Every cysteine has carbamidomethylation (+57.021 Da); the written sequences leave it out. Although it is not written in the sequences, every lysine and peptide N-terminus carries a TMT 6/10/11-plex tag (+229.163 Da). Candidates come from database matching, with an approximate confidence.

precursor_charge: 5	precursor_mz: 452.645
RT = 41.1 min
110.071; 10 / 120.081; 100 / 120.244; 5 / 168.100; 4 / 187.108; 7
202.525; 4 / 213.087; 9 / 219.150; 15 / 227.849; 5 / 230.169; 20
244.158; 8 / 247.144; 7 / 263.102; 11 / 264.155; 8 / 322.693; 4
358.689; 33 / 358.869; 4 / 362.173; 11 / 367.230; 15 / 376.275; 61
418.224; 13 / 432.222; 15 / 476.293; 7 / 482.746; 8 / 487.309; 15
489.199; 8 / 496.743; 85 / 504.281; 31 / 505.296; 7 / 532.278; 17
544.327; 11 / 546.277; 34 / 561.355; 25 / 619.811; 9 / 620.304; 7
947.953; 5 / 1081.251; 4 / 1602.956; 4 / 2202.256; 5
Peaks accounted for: imm. H at 110.07; imm. F at 120.08; int. PD at 213.09; int. VF-CO at 219.15; cleaved tag at 230.17; y2-NH3++ at 244.16; int. VF at 247.14; int. DF at 263.10; b4++ at 358.69; int. VFD at 362.17; b1 at 367.23; y1 at 376.28; b5++ at 432.22; a2 at 476.29; y2-NH3 at 487.31; int. PDFE at 489.20; b6++ at 496.74; y3-NH3 at 544.33; b7++ at 546.28; y3 at 561.36; b8++ at 619.81
First choice: HHPDFEVFVFDVGQK
Probability: 99%
Theoretical neutral mass: 2258.1890 Da
Share of listed intensity explained: 78%
Backbone bonds with an ion: 8 of 14
Species: Homo sapiens
Neutral mass: 2258.189 Da
Order not shown by the fragments: H2-D4, V9-V12, G13-Q14

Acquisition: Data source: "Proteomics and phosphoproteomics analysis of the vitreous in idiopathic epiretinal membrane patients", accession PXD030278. Origin (species): Homo sapiens. Experimental condition: material: vitreous humor. The digest was prepared with trypsin. These are HCD spectra acquired on Orbitrap Exploris 480.